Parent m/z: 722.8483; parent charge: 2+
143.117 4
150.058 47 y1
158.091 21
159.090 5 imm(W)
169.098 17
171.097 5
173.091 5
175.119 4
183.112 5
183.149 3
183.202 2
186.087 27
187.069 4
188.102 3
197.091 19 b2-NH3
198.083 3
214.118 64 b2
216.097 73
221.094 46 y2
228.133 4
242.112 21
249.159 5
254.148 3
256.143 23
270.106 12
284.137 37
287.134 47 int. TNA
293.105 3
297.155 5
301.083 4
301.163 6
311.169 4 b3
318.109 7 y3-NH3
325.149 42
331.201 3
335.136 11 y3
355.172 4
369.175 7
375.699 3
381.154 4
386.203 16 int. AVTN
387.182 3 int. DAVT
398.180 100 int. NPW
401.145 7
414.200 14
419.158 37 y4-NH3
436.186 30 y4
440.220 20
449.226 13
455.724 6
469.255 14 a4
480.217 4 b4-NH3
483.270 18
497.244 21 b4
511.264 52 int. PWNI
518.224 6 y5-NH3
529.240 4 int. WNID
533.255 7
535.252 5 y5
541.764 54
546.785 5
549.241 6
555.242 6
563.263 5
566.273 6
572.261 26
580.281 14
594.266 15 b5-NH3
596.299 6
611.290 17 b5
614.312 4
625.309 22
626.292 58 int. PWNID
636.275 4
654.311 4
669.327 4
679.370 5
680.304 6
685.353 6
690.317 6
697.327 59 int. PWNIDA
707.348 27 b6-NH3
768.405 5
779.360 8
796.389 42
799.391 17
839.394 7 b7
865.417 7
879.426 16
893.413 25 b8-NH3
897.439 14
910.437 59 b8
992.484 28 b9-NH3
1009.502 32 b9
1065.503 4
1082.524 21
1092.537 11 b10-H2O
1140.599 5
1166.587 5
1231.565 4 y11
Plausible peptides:
  VNPWNIDAVTNAM | secure
Modifications: none | Molecular formula: C63H97N17O20S | Monoisotopic mass: 1443.6816 Da | Precursor error: +0.3 ppm | Explained intensity: 53% | Neutral mass: 1443.682 Da | Termini: one end was not made by the enzyme | Stretches of unproven order: V1-N2, I6-D7

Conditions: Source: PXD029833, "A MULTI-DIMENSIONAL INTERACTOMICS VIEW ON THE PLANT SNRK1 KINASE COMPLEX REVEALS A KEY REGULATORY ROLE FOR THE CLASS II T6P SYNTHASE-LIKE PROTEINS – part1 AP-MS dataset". The sample analysed here came from Arabidopsis thaliana. Digestion enzyme: trypsin.